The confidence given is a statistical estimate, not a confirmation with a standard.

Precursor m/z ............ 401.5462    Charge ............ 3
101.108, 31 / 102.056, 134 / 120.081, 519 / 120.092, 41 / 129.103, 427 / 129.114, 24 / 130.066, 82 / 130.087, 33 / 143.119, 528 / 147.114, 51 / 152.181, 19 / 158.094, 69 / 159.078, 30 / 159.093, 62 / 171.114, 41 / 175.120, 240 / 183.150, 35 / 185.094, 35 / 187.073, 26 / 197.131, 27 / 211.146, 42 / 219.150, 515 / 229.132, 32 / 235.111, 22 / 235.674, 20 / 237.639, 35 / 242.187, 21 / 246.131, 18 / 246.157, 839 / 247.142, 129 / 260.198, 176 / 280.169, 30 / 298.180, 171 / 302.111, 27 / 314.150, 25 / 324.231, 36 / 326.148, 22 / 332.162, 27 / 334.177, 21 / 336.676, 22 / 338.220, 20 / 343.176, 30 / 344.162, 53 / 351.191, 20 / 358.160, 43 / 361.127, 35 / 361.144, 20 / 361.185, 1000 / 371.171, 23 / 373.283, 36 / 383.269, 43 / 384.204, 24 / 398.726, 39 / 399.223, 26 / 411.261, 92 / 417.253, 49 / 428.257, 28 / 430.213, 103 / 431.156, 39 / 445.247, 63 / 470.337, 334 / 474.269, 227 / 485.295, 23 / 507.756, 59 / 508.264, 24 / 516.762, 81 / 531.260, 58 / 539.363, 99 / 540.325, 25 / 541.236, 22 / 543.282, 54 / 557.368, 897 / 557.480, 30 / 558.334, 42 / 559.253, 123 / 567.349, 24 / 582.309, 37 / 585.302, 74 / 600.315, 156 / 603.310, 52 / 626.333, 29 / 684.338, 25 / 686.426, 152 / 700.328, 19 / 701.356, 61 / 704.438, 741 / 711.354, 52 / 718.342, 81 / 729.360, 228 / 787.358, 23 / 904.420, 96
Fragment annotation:
m/z 101.108: imm(K)
m/z 102.056: imm(E)
m/z 129.114: imm(R)
m/z 143.119: a2
m/z 158.094: y1-NH3
m/z 159.093: imm(W)
m/z 171.114: b2
m/z 175.120: y1
m/z 229.132: y2-NH3
m/z 237.639: y4²⁺
m/z 246.157: y2
m/z 343.176: y3-H2O
m/z 344.162: y3-NH3
m/z 358.160: int. DEI
m/z 361.185: y3
m/z 430.213: int. KWD
m/z 431.156: int. WDE
m/z 474.269: y4
m/z 485.295: b4
m/z 507.756: y8-H2O²⁺
m/z 516.762: y8²⁺
m/z 559.253: int. KWDE
m/z 582.309: b5-H2O
m/z 585.302: y5-H2O
m/z 600.315: b5
m/z 603.310: y5
m/z 700.328: y6-H2O
m/z 711.354: b6-H2O
m/z 718.342: y6
m/z 729.360: b6
m/z 904.420: y7
Putative peptide: GLKWDEIDAR [confident, 99%]
Modifications: none; Molecular formula: C53H83N15O17; Matched intensity: 44%; From protein: DUF1638 domain-containing protein (SAMN02745219_01781, A0A1M6GPN2); Protein positions: 121-130; Measured neutral mass: 1201.617 Da; Cleavage: one end was not made by the enzyme; Order not fixed by the main ion series: G1-L2

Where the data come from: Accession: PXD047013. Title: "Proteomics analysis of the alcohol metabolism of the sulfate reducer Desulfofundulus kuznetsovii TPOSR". Sample source (organism): Desulfofundulus sp. TPOSR. Conditions of this sample: strain: TPOSR (DSM 110707); genome: GCF_011393055.1; material: cells; treatment: methanol (20 mM) as electron donor; time: mid-exponential phase. The digestion used trypsin. The fragmentation method was HCD, and the measurements were made on Orbitrap Exploris 480.